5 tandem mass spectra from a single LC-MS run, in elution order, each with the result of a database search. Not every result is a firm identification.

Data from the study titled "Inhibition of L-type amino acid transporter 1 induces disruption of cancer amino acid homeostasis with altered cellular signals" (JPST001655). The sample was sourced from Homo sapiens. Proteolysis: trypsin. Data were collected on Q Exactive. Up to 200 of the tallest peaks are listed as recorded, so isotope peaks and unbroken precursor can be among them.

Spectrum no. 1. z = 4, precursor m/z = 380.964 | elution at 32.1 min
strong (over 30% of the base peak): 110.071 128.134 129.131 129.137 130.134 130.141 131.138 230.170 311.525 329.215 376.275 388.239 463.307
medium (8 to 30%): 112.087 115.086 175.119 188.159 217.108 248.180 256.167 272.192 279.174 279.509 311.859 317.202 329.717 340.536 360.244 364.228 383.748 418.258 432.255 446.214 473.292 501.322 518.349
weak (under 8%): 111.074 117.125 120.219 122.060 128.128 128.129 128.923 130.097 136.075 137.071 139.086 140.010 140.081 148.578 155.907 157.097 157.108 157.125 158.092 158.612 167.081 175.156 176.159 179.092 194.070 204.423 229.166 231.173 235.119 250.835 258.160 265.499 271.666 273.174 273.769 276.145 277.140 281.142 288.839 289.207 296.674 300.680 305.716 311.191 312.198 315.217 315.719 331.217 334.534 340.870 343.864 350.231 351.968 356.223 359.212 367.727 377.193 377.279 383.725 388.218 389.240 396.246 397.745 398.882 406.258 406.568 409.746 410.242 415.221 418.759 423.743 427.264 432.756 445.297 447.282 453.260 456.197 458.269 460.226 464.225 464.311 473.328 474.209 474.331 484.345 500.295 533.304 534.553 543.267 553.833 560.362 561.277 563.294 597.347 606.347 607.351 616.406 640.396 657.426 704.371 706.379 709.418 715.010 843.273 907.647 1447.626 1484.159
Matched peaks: 376.275 y(1)+ +K[+229.1629], 463.307 y(2)+ +S, 560.362 y(3)+ +P, 317.202 b(1)+ +[+229.1629]-S, 388.239 b(2)+ +A, 501.322 b(3)+ +I, 657.426 b(4)+ +R, 329.215 b(4)++, 397.745 b(5)++ +H, 265.499 b(5)+++, 445.297 y(2)-H2O+, 383.725 y(5)-H3PO4++, 553.833 y(8)-H3PO4++, 640.396 b(4)-NH3+, 432.255 b(6)-H3PO4++, 289.207 a(1)+, 360.244 a(2)+, 473.328 a(3)+, 110.071 immonium H, 112.087 immonium R-NH3, 230.170 whole tag, 128.128 reporter, 128.129 reporter, 128.134 reporter, 129.131 reporter, 129.137 reporter, 130.134 reporter, 130.141 reporter, 131.138 reporter, 111.074 immonium H isotope, 231.173 whole tag isotope, 329.717 b(4)++ isotope, 377.279 y(1)+ isotope, 389.240 b(2)+ isotope, 432.756 b(6)-H3PO4++ isotope, 464.311 y(2)+ isotope, 474.331 a(3)+ isotope
Candidates, best first:
1. [+229.1629]-SAIRHS[+79.9663]PSK[+229.1629]	near certain
Molecular formula: C57[13C]8H112N17[15N]2O20P | Bonds covered: 8 of 8 | Species: Homo sapiens | Residues whose order the peaks leave open: none

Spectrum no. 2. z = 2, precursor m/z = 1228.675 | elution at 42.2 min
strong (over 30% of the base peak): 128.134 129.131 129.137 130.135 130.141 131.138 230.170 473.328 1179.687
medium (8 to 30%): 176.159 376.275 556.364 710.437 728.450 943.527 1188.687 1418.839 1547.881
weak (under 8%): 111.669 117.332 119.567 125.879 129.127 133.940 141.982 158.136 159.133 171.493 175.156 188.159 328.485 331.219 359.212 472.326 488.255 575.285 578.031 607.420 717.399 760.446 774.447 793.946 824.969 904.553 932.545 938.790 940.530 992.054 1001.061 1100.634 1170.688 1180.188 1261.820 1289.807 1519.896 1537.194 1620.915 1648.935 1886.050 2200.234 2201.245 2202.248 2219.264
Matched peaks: 376.275 y(1)+ +K[+229.1629], 473.328 y(2)+ +P, 359.212 b(1)+ +[+229.1629]-E, 488.255 b(2)+ +E, 575.285 b(3)+ +S, 932.545 b(4)+ +K[+229.1629], 1289.807 b(5)+ +K[+229.1629], 1418.839 b(6)+ +E, 1547.881 b(7)+ +E, 774.447 b(7)++, 1648.935 b(8)+ +T, 824.969 b(8)++, 556.364 y(3)-H3PO4+, 710.437 y(5)-H3PO4+, 940.530 y(7)-H3PO4+, 1886.050 b(11)-H3PO4+, 943.527 b(11)-H3PO4++, 992.054 b(12)-H3PO4++, 331.219 a(1)+, 904.553 a(4)+, 1519.896 a(7)+, 1179.687 parent-H3PO4++, 717.399 K[+229.1629]EET internal, 230.170 whole tag, 128.134 reporter, 129.127 reporter, 129.131 reporter, 129.137 reporter, 130.135 reporter, 130.141 reporter, 131.138 reporter, 1180.188 parent-H3PO4++ isotope
Candidates, best first:
1. [+229.1629]-EESK[+229.1629]K[+229.1629]EETPGT[+79.9663]PK[+229.1629]	near certain
Molecular formula: C93[13C]16H183N20[15N]4O36P | Bonds covered: 10 of 12 | Species: Homo sapiens | Residues whose order the peaks leave open: P9-T11

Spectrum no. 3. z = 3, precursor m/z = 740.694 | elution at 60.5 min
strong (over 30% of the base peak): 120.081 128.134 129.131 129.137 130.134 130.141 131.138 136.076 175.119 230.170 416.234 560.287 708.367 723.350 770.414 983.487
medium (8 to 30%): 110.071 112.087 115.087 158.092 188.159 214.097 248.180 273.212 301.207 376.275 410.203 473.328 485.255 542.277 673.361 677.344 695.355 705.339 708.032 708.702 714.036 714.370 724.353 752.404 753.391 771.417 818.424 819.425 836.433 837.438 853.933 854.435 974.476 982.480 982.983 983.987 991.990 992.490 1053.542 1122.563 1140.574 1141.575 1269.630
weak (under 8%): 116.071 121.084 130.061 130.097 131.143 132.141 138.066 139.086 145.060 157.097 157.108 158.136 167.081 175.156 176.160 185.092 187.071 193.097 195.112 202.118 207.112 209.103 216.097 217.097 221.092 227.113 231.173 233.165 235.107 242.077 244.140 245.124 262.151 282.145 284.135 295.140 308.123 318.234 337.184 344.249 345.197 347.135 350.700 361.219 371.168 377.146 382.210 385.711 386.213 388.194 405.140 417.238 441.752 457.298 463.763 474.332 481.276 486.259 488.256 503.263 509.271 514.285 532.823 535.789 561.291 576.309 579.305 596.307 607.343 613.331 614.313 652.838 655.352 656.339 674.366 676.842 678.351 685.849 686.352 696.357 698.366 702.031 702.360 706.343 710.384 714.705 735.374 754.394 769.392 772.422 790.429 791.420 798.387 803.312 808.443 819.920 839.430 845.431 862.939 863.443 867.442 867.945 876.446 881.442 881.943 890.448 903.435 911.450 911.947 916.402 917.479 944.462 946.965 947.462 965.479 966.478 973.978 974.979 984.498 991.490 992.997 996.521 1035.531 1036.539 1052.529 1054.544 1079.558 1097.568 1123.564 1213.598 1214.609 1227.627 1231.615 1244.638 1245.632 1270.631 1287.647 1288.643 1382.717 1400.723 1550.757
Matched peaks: 175.119 y(1)+ +R, 262.151 y(2)+ +S, 361.219 y(3)+ +V, 576.309 y(5)+ +SQ, 673.361 y(6)+ +P, 337.184 y(6)++, 770.414 y(7)+ +P, 385.711 y(7)++, 463.763 y(8)++ +R, 535.789 y(10)++ +GS, 301.207 b(1)+ +[+229.1629]-A, 416.234 b(2)+ +D, 503.263 b(3)+ +S, 560.287 b(4)+ +G, 723.350 b(5)+ +Y, 836.433 b(6)+ +L, 157.108 y(1)-H2O+, 158.092 y(1)-NH3+, 244.140 y(2)-H2O+, 245.124 y(2)-NH3+, 655.352 y(6)-H2O+, 656.339 y(6)-NH3+, 752.404 y(7)-H2O+, 753.391 y(7)-NH3+, 996.521 y(9)-NH3+, 1053.542 y(10)-NH3+, 853.933 y(16)-H3PO4++, 911.450 y(17)-H3PO4++, 485.255 b(3)-H2O+, 542.277 b(4)-H2O+, 705.339 b(5)-H2O+, 818.424 b(6)-H2O+, 1052.529 b(8)-H3PO4+, 676.842 b(11)-H3PO4++, 881.442 b(15)-H3PO4++, 273.212 a(1)+, 695.355 a(5)+, 808.443 a(6)+, 708.032 parent-H3PO4+++, 145.060 SG internal, 157.097 PS-CO internal, 167.081 PS-H2O internal, 185.092 PS internal, 193.097 GY-CO internal, 195.112 PP internal, 216.097 SQ internal, 221.092 GY internal, 282.145 PPS internal, 308.123 SGY internal, 410.203 PPSQ internal, 509.271 PPSQV internal, 596.307 PPSQVS internal, 112.087 immonium R-NH3, 120.081 immonium F, 136.076 immonium Y, 230.170 whole tag, 128.134 reporter, 129.131 reporter, 129.137 reporter, 130.134 reporter, 130.141 reporter, 131.138 reporter, 131.143 reporter, 121.084 immonium F isotope, 132.141 reporter isotope, 231.173 whole tag isotope, 386.213 y(7)++ isotope, 417.238 b(2)+ isotope, 486.259 b(3)-H2O+ isotope, 561.291 b(4)+ isotope, 674.366 y(6)+ isotope, 696.357 a(5)+ isotope, 706.343 b(5)-H2O+ isotope, 708.367 parent-H3PO4+++ isotope, 708.702 parent-H3PO4+++ 2nd isotope, 724.353 b(5)+ isotope, 754.394 y(7)-NH3+ isotope, 771.417 y(7)+ isotope, 772.422 y(7)+ 2nd isotope, 819.425 b(6)-H2O+ isotope, 837.438 b(6)+ isotope, 854.435 y(16)-H3PO4++ isotope, 881.943 b(15)-H3PO4++ isotope, 911.947 y(17)-H3PO4++ isotope, 1054.544 y(10)-NH3+ isotope
Candidates, best first:
1. [+229.1629]-ADSGYLFS[+79.9663]GSRPPSQVSR	toss-up
2. [+229.1629]-ADS[+79.9663]GYLFSGSRPPSQVSR	long shot
3. [+229.1629]-ADSGYLFSGS[+79.9663]RPPSQVSR	long shot
Species: Homo sapiens

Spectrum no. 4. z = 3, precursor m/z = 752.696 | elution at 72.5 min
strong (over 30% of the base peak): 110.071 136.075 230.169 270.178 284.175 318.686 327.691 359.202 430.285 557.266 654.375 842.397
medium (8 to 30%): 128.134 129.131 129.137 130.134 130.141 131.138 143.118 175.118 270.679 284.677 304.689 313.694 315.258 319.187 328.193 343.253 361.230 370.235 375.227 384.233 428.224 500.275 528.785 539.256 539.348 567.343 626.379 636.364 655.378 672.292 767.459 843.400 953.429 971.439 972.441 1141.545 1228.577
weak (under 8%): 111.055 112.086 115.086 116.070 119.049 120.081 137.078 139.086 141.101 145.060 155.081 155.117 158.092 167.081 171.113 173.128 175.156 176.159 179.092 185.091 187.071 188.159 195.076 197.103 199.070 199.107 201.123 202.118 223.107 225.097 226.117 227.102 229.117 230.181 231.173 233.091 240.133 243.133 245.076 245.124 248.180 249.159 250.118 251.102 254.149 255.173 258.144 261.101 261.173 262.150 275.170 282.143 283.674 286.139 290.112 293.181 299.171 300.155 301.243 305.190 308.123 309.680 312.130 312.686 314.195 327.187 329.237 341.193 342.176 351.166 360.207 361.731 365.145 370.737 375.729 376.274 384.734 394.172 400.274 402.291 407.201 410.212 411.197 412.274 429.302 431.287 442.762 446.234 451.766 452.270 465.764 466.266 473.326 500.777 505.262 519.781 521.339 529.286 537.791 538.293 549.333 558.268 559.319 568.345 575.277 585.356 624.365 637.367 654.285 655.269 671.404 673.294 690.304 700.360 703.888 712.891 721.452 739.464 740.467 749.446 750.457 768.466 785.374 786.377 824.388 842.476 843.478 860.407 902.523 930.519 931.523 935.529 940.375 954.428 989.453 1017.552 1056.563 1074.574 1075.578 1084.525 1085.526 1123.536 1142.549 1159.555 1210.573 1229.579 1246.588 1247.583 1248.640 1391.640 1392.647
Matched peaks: 175.118 y(1)+ +R, 262.150 y(2)+ +S, 359.202 y(3)+ +P, 940.375 y(8)+, 343.253 b(1)+ +[+229.1629]-I, 430.285 b(2)+ +S, 567.343 b(3)+ +H, 284.175 b(3)++, 654.375 b(4)+ +S, 327.691 b(4)++, 767.459 b(5)+ +L, 384.233 b(5)++, 930.519 b(6)+ +Y, 465.764 b(6)++, 1017.552 b(7)+ +S, 1074.574 b(8)+ +G, 537.791 b(8)++, 158.092 y(1)-NH3+, 245.124 y(2)-NH3+, 341.193 y(3)-H2O+, 342.176 y(3)-NH3+, 428.224 y(4)-H3PO4+, 557.266 y(5)-H3PO4+, 672.292 y(6)-H3PO4+, 785.374 y(7)-H3PO4+, 842.397 y(8)-H3PO4+, 971.439 y(9)-H3PO4+, 1084.525 y(10)-H3PO4+, 1141.545 y(11)-H3PO4+, 1228.577 y(12)-H3PO4+, 655.269 y(12)-NH3++, 1391.640 y(13)-H3PO4+, 412.274 b(2)-H2O+, 549.333 b(3)-H2O+, 275.170 b(3)-H2O++, 636.364 b(4)-H2O+, 318.686 b(4)-H2O++, 749.446 b(5)-H2O+, 375.227 b(5)-H2O++, 500.275 b(7)-H2O++, 1056.563 b(8)-H2O+, 528.785 b(8)-H2O++, 315.258 a(1)+, 402.291 a(2)+, 539.348 a(3)+, 626.379 a(4)+, 739.464 a(5)+, 902.523 a(6)+, 143.118 GI-CO internal, 145.060 SG internal, 167.081 PS-H2O internal, 171.113 GI internal, 173.128 SL-CO internal, 185.091 PS internal, 187.071 EG internal, 197.103 SH-CO internal, 201.123 SL internal, 223.107 YS-CO internal, 225.097 SH internal, 229.117 LD internal, 233.091 YS-H2O internal, 240.133 SGI-H2O internal, 243.133 IE internal, 245.076 DE internal, 251.102 YS internal, 258.144 SGI internal, 282.143 GIE-H2O internal, 286.139 GLD internal, 290.112 YSG-H2O internal, 300.155 GIE internal, 308.123 YSG internal, 312.130 SHS internal, 110.071 immonium H, 112.086 immonium R-NH3, 136.075 immonium Y, 230.169 whole tag, 128.134 reporter, 129.131 reporter, 129.137 reporter, 130.134 reporter, 130.141 reporter, 131.138 reporter, 137.078 immonium Y isotope, 231.173 whole tag isotope, 284.677 b(3)++ isotope, 319.187 b(4)-H2O++ isotope, 328.193 b(4)++ isotope, 360.207 y(3)+ isotope, 375.729 b(5)-H2O++ isotope, 384.734 b(5)++ isotope, 431.287 b(2)+ isotope, 466.266 b(6)++ isotope, 500.777 b(7)-H2O++ isotope, 529.286 b(8)-H2O++ isotope, 538.293 b(8)++ isotope, 558.268 y(5)-H3PO4+ isotope, 568.345 b(3)+ isotope, 637.367 b(4)-H2O+ isotope, 655.378 b(4)+ isotope, 673.294 y(6)-H3PO4+ isotope, 740.467 a(5)+ isotope, 768.466 b(5)+ isotope, 786.377 y(7)-H3PO4+ isotope, 843.400 y(8)-H3PO4+ isotope, 931.523 b(6)+ isotope, 972.441 y(9)-H3PO4+ isotope, 1075.578 b(8)+ isotope, 1085.526 y(10)-H3PO4+ isotope, 1142.549 y(11)-H3PO4+ isotope, 1229.579 y(12)-H3PO4+ isotope, 1392.647 y(13)-H3PO4+ isotope
Candidates, best first:
1. [+229.1629]-ISHSLYSGIEGLDES[+79.9663]PSR	likely
2. [+229.1629]-ISHSLYS[+79.9663]GIEGLDESPSR	long shot
Species: Homo sapiens

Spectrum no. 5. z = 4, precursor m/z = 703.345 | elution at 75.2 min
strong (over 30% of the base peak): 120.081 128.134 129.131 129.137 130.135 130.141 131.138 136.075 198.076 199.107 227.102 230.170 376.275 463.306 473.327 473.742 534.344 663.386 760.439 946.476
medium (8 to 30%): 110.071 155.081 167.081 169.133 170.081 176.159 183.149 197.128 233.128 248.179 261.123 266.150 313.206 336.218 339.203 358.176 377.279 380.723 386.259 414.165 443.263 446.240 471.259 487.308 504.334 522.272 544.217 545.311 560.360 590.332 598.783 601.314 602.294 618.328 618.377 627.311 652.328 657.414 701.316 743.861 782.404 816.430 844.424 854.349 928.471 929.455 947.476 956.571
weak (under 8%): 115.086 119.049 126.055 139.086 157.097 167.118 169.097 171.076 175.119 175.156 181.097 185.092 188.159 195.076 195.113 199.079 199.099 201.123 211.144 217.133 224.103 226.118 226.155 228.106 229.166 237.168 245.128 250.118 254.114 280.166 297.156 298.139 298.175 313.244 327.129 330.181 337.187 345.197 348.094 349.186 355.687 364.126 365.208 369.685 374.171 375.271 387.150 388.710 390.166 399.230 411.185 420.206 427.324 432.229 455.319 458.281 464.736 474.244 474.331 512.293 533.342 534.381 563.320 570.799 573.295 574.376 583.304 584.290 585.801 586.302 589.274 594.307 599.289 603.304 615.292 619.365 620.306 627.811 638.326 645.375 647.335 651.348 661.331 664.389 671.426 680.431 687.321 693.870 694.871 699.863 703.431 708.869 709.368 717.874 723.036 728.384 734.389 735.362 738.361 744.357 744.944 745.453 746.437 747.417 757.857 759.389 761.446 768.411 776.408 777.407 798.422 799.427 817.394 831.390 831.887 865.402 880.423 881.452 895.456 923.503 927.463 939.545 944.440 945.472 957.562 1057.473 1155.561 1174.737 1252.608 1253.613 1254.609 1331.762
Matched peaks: 376.275 y(1)+ +K[+229.1629], 463.306 y(2)+ +S, 534.344 y(3)+ +A, 663.386 y(4)+ +E, 760.439 y(5)+ +P, 380.723 y(5)++, 923.503 y(6)+ +Y, 620.306 b(4)+, 776.408 b(5)+ +R, 388.710 b(5)++, 701.316 b(10)++, 757.857 b(11)++ +L, 831.390 b(12)++ +F, 944.440 b(14)++ +PE, 645.375 y(4)-H2O+, 602.294 b(4)-H2O+, 759.389 b(5)-NH3+, 946.476 b(7)-H3PO4+, 473.742 b(7)-H3PO4++, 522.272 b(8)-H3PO4++, 570.799 b(9)-H3PO4++, 652.328 b(10)-H3PO4++, 708.869 b(11)-H3PO4++, 782.404 b(12)-H3PO4++, 895.456 b(14)-H3PO4++, 298.139 PEA internal, 358.176 PPY internal, 374.171 FPE internal, 390.166 PEY internal, 471.259 PPYL internal, 618.328 PPYLF internal, 120.081 immonium F, 136.075 immonium Y, 230.170 whole tag, 128.134 reporter, 129.131 reporter, 129.137 reporter, 130.135 reporter, 130.141 reporter, 131.138 reporter, 377.279 y(1)+ isotope, 474.244 b(7)-H3PO4++ isotope, 664.389 y(4)+ isotope, 709.368 b(11)-H3PO4++ isotope, 761.446 y(5)+ isotope, 777.407 b(5)+ isotope, 831.887 b(12)++ isotope, 947.476 b(7)-H3PO4+ isotope
Candidates, best first:
1. [+229.1629]-SSSERST[+79.9663]PPYLFPEYPEASK[+229.1629]	long shot
2. [+229.1629]-S[+79.9663]SSERSTPPYLFPEYPEASK[+229.1629]	long shot
3. [+229.1629]-SS[+79.9663]SERSTPPYLFPEYPEASK[+229.1629]	long shot
4. [+229.1629]-SSS[+79.9663]ERSTPPYLFPEYPEASK[+229.1629]	long shot
Species: Homo sapiens